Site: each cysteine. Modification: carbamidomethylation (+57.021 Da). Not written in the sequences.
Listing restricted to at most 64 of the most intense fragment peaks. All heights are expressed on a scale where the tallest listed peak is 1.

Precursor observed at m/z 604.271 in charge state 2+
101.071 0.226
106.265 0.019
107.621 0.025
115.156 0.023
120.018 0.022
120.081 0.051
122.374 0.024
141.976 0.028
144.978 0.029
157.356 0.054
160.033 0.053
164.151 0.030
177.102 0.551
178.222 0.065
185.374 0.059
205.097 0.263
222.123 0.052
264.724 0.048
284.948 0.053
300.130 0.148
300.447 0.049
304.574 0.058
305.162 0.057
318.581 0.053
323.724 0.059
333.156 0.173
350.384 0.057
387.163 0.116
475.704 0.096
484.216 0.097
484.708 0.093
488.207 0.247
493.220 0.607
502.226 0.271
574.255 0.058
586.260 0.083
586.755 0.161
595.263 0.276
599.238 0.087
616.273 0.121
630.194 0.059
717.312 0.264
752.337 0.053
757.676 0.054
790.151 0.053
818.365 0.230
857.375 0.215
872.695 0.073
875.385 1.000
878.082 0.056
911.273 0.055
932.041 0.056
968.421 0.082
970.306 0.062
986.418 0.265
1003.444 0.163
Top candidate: GFQGTTQTSHGS - 99%
Modifications: none; Theoretical neutral mass: 1206.5265 Da; Intensity explained: 72%; Precursor neutral mass: 1206.527 Da; Residues the ladder does not order: G1-F2, H10-S12
Fragment ions: 300.130 y3; 387.163 y4; 488.207 y5; 616.273 y6; 717.312 y7; 818.365 y8; 875.385 y9; 1003.444 y10; 502.226 y10²⁺; 205.097 b2; 333.156 b3; 599.238 y6-NH3; 857.375 y9-H2O; 986.418 y10-NH3; 493.220 y10-H2O²⁺; 177.102 a2; 305.162 a3; 595.263 precursor-H2O²⁺; 101.071 imm(Q); 120.081 imm(F)

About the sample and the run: Frag. method: HCD. Source: synthetic peptides.